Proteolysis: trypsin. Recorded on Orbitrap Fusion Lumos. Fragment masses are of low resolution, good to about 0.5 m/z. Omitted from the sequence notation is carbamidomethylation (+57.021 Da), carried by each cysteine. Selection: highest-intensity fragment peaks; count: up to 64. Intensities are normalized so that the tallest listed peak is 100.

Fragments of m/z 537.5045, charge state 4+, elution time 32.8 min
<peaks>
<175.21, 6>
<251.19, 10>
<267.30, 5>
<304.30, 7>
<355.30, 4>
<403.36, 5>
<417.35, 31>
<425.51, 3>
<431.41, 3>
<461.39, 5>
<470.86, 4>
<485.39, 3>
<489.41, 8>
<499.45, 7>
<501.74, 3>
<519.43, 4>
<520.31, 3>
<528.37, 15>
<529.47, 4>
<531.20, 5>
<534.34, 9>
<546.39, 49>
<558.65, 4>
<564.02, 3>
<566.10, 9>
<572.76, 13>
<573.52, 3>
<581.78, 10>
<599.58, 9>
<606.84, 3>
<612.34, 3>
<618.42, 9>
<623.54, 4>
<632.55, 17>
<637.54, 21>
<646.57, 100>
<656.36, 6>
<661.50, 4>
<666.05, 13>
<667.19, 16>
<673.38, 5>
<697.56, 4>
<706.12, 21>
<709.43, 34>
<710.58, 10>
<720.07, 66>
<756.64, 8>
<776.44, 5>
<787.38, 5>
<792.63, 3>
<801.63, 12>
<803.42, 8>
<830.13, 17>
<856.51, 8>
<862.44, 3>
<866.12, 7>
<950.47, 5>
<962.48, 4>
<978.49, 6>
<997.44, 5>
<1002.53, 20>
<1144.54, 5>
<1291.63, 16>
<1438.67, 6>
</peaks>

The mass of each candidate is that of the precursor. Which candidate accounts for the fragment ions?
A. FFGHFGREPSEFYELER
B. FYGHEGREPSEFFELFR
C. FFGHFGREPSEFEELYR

A - FFGHFGREPSEFYELER.

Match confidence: 99%
Explained peaks:
175.21,y1
267.30,a2
304.30,y2
355.30,y5++
417.35,y3
489.41,b4
546.39,y4
572.76,b10-H2O++
581.78,b10++
599.58,y14+++
618.42,b5-H2O or y15+++
637.54,b11-H2O++
646.57,b11++
709.43,y5
710.58,y5 M+1
720.07,b12++
756.64,y12++
801.63,b13++
830.13,y13++
856.51,y6
866.12,b14++
978.49,b8
1291.63,b11
1438.67,b12